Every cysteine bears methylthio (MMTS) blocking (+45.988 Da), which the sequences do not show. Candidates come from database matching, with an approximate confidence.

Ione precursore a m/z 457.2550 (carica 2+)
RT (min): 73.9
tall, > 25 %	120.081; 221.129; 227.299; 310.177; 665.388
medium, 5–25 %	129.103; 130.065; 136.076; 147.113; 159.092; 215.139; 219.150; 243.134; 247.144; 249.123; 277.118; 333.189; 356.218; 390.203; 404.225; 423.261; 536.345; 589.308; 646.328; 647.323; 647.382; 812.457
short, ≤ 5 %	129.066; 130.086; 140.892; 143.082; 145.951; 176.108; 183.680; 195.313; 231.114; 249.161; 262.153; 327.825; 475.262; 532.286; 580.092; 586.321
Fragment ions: 120.08 -> immonium F | 129.10 -> y1-18 | 130.09 -> y1-17 | 136.08 -> immonium Y | 147.11 -> y1 | 215.14 -> EL-28 internal | 221.13 -> a2 | 231.11 -> b2-18 | 243.13 -> EL internal | 249.12 -> b2 | 277.12 -> FE internal | 310.18 -> y2 | 356.22 -> ELL internal | 390.20 -> FEL internal | 423.26 -> y3 | 536.35 -> y4 | 586.32 -> b5-18 | 647.38 -> y5-18 | 665.39 -> y5 | 812.46 -> y6
Call: TFELLYK (0.99)
PTMs: none | Precursor mass error: -0.2 ppm | Bonds covered: 6 of 6 | Precursor neutral mass: 912.495 Da

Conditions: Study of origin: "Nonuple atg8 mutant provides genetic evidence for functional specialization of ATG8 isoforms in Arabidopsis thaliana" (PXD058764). Sampled organism(s): Arabidopsis thaliana. Conditions of this sample: strain: Col-0; material: seedlings, 7-day-old; extract: streptavidin pull-down of biotinylated proteins, on-bead trypsin digest. The protease here was trypsin. The instrument was Orbitrap Exploris 480, and the fragmentation method was HCD.